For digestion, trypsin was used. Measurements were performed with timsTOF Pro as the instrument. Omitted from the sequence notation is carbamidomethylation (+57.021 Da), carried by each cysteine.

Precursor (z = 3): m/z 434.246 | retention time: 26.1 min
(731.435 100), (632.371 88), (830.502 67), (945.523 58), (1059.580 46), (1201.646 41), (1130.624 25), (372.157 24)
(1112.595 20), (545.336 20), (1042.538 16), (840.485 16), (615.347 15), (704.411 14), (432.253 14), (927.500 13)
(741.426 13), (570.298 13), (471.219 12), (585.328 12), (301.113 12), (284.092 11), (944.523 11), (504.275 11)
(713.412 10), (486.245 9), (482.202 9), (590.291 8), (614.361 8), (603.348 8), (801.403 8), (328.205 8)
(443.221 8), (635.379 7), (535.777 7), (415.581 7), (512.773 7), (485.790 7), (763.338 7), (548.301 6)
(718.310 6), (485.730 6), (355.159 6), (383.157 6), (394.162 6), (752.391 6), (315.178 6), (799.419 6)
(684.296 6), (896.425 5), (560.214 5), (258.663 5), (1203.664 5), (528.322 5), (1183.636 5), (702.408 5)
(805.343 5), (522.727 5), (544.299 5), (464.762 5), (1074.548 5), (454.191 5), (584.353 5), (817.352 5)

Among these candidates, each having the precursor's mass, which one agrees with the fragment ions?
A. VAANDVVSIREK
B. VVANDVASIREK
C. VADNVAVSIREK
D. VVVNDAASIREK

It's A: VAANDVVSIREK.

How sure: 99%
Fragment assignments:
internal AND 301.113
y3 432.253
a5 443.221
b5-17 454.191
y8-17(2+) 464.762
b5 471.219
b10-18(2+) 504.275
y4-17 528.322
y4 545.336
b6 570.298
y5-18 614.361
y5-17 615.347
y5 632.371
y6-18 713.412
y6 731.435
y7 830.502
y8 945.523
y9-17 1042.538
y9 1059.580
y10-18 1112.595
y10 1130.624
y11-18 1183.636
y11 1201.646